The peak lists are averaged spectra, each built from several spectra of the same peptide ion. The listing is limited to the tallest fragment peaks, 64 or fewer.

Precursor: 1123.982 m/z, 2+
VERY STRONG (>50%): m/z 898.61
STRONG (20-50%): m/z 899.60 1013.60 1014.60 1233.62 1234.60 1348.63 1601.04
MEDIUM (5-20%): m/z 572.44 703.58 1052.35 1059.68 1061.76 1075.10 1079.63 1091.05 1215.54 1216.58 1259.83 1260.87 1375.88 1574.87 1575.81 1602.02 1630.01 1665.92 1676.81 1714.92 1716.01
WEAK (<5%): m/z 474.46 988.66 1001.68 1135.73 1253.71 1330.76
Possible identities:
  DASEEN(+0.98)PEDFVDPETPLGER (prob. 0.90)
Modifications: deamidation on N6
Molecular formula: C94H139N23O41
Theoretical neutral mass: 2245.9499 Da
Intensity explained: 59%
Bond coverage: 8 of 19
Protein: Valine--tRNA ligase, mitochondrial 1 (TWN2, P93736)
Taxon: Arabidopsis thaliana
Assigned peaks: {"y4": 474.46, "y8": 898.61, "y9": 1013.60, "y11": 1259.83, "y14": 1601.04, "b9": 988.66, "b10": 1135.73, "b14": 1575.81, "b15": 1676.81, "b11-H2O": 1216.58, "y8 iso1": 899.60, "y9 iso1": 1014.60, "y11 iso1": 1260.87, "y14 iso1": 1602.02}

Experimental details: Sampled organism(s): Arabidopsis thaliana. Fragmentation technique: CID. Fragments were measured at unit resolution, so match them within 0.5 m/z.